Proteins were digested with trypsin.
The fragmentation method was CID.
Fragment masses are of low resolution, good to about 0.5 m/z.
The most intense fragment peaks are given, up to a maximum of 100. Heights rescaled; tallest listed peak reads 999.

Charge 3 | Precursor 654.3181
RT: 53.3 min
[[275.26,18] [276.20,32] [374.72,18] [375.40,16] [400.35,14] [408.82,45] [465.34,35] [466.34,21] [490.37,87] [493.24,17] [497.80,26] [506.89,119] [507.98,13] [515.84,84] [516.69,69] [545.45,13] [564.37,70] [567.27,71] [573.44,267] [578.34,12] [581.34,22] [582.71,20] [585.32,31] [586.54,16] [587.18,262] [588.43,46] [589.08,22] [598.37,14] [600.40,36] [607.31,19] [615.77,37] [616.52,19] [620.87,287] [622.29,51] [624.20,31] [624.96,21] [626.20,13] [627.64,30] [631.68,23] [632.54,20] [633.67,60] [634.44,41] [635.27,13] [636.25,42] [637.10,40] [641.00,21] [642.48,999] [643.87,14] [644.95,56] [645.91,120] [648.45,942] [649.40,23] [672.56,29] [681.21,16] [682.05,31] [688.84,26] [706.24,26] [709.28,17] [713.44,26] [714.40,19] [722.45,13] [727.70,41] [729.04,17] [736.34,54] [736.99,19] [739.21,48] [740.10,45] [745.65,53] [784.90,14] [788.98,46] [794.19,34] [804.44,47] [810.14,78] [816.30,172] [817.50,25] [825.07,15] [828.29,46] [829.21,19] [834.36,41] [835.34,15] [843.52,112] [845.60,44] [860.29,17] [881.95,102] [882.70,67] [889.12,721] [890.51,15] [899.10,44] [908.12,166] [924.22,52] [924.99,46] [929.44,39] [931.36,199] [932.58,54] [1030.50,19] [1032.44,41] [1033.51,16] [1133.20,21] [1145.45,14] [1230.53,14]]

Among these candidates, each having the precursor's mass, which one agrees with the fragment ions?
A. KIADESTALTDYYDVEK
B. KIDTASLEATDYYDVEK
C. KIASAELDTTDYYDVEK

C, namely KIASAELDTTDYYDVEK. Count of matched b and y ions: 23 for A, 22 for B and 30 for C.

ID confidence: 99%
Peak annotations:
y2	276.20
b9^2	465.34
y4	490.37
b10-H2O^2	506.89
b10^2	515.84
y9^2	567.27
b11^2	573.44
b6	600.40
b12-H2O^2	645.91
p-H2O^3	648.45
b7	713.44
b13^2	736.34
y6	816.30
b8	828.29
b8 M+1	829.21
b15^2	843.52
b16^2 or y16-H2O^2	908.12
b9	929.44
y7	931.36
y8	1032.44
y8 M+1	1033.51